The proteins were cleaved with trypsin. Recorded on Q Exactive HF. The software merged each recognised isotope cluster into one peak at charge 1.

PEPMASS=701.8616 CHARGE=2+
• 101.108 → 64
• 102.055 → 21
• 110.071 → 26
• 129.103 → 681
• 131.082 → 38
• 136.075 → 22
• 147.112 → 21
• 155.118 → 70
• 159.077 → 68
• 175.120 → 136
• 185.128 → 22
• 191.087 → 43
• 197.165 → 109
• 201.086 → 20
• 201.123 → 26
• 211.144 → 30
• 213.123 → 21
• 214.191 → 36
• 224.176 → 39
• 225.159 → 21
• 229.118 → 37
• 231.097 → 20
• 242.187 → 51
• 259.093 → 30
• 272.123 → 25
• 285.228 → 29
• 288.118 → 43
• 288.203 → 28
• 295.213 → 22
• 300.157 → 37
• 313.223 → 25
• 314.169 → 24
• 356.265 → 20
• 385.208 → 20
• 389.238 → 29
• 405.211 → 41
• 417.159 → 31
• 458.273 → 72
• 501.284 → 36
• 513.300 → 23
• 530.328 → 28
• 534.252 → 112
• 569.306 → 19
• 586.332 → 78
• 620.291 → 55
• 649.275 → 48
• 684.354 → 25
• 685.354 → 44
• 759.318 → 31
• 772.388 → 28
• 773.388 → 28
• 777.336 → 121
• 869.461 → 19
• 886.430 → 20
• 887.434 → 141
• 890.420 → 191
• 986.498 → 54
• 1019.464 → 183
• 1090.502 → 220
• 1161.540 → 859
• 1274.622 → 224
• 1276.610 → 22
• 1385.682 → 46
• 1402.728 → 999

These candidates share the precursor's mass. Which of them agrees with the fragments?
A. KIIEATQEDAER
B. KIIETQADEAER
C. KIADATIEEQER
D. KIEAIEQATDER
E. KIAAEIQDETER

E fits best. Matches (b and y ions) = 4 for A, 4 for B, 6 for C, 4 for D and 13 for E.

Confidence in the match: secure
Ion assignments: {"y1+ +R": 175.12, "y3+ +TE": 405.21, "y4+ +E": 534.25, "y5+ +D": 649.28, "y6+ +Q": 777.34, "y7+ +I": 890.42, "y8+ +E": 1019.46, "y9+ +A": 1090.50, "y10+ +A": 1161.54, "y11+ +I": 1274.62, "b2+ +KI": 242.19, "b3+ +A": 313.22, "b5+ +AE": 513.30, "b2-H2O+": 224.18, "b2-NH3+": 225.16, "b3-H2O+": 295.21, "a1+": 101.11, "a2+": 214.19, "a3+": 285.23, "int(IA)": 185.13, "int(AE)": 201.09, "int(ET)": 231.10, "int(AAE)": 272.12, "int(AEI)": 314.17, "int(IAAE)": 385.21, "immonium E": 102.06}